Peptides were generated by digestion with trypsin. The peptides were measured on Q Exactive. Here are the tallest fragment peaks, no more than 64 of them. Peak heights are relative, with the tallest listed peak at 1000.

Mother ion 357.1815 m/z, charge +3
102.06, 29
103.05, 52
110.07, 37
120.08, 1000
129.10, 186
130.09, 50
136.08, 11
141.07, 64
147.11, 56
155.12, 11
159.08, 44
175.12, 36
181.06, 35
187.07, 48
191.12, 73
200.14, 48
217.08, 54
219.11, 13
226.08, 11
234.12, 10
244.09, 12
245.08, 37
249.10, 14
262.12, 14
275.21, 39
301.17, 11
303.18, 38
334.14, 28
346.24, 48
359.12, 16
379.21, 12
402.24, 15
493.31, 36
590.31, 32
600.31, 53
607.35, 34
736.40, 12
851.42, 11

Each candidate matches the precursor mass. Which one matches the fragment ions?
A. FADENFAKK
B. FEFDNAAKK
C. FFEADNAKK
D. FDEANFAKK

A (FADENFAKK). Ion types: b and y; matched: 9 for A, 3 for B, 3 for C and 5 for D.

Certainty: 0.99
Fragment annotation: 102.06 E immonium, 120.08 F immonium, 129.10 y(1)-H2O, 130.09 y(1)-NH3, 147.11 y(1), 159.08 internal AD-CO, 187.07 internal AD, 191.12 a(2), 200.14 internal AK, 217.08 internal DE-CO, 219.11 b(2), 226.08 internal EN-H2O, 234.12 internal NF-CO, 244.09 internal EN, 245.08 internal DE, 262.12 internal NF, 275.21 y(2), 334.14 b(3), 346.24 y(3), 359.12 internal DEN, 493.31 y(4), 607.35 y(5), 736.40 y(6), 851.42 y(7)